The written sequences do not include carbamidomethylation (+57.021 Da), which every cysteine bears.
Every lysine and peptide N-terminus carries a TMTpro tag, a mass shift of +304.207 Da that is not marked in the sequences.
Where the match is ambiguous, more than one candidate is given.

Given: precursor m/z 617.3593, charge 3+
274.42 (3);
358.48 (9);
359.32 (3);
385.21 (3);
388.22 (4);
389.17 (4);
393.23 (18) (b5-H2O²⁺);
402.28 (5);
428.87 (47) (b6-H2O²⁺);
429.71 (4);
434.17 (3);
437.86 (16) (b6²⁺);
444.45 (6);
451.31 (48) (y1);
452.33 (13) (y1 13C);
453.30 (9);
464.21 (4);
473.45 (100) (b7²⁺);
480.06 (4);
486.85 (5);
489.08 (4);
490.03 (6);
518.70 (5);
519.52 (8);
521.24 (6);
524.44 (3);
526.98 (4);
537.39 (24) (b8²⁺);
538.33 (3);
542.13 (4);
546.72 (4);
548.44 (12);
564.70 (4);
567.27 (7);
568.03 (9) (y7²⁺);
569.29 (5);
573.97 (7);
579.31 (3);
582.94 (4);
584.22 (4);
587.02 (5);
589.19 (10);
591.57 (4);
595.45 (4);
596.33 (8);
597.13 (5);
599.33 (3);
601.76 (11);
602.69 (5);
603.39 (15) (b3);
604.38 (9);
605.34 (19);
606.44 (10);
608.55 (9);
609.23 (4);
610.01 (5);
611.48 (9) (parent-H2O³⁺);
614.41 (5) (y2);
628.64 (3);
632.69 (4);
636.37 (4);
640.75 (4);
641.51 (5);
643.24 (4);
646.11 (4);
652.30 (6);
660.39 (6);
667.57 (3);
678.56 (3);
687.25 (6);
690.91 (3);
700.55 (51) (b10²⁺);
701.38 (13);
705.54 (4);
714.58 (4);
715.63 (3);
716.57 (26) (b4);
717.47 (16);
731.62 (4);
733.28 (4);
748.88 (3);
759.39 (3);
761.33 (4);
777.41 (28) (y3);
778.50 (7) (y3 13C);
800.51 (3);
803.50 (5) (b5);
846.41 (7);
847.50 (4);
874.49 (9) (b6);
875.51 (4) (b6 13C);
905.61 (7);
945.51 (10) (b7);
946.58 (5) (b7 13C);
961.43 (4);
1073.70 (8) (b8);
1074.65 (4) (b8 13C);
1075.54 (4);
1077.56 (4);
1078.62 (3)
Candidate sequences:
1. QGLISAAQYYK - 0.99
Theoretical neutral mass: 1849.0595 Da
Precursor mass error: -1.8 ppm
Matched intensity: 53%
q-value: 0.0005
Observed mass: 1849.056 Da
Residues the ladder does not order: Q1-L3

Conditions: Sample organism: Homo sapiens. Conditions of this sample: strain: HEK293A; material: cells; extract: streptavidin pulldown of biotinylated proteins; multiplexed conditions: Galphaq(Q209L)-TurboID, Galphaq(wild type)-TurboID, TurboID-CaaX control. Enzyme: trypsin. Fragmentation: CID; instrument: Orbitrap Fusion. Fragments were measured at unit resolution, so match them within 0.5 m/z.